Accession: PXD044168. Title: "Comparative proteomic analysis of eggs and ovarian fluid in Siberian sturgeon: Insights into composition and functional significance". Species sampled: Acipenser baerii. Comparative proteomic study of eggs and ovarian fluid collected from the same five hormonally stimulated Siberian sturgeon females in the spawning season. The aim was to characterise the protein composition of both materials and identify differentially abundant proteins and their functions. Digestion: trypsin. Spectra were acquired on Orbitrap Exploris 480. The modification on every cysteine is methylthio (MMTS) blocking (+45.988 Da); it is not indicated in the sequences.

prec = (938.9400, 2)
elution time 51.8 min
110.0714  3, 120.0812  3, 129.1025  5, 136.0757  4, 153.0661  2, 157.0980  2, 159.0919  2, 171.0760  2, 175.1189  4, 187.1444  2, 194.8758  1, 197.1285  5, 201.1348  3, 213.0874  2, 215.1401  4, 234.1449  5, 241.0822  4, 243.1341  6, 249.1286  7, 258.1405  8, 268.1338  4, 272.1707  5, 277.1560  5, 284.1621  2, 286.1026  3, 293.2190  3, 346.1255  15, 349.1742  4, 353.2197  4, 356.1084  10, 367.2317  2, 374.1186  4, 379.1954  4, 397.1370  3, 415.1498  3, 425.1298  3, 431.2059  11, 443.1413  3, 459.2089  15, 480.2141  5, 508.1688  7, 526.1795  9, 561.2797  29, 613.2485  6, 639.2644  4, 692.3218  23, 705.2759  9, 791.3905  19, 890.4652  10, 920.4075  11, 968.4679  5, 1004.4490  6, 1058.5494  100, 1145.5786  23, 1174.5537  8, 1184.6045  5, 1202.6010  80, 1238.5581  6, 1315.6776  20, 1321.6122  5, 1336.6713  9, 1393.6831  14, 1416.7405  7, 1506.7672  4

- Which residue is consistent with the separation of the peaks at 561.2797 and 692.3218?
  Measured gap 131.0421 versus residue mass 131.0405: a match to methionine (M).

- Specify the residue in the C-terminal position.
  Arginine, R.

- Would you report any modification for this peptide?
  No reportable modification.

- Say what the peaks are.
  y1 +R: 175.1189
y5: 561.2797
y6 +M: 692.3218
y7 +V: 791.3905
y8 +V: 890.4652
y10 +PA: 1058.5494
y11 +S: 1145.5786
y12 +G: 1202.6010
y13 +L: 1315.6776
y14 +T: 1416.7405
b3 +EED: 374.1186
b2-H2O: 241.0822
b3-H2O: 356.1084
b4-H2O: 443.1413
a3: 346.1255
TL-CO internal: 187.1444
TL-H2O internal: 197.1285
TL internal: 215.1401
PAVV internal: 367.2317

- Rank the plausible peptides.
  1. EEDSTLGSPAVVMPTMGR [0.99]

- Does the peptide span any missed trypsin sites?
  Missed sites: 0.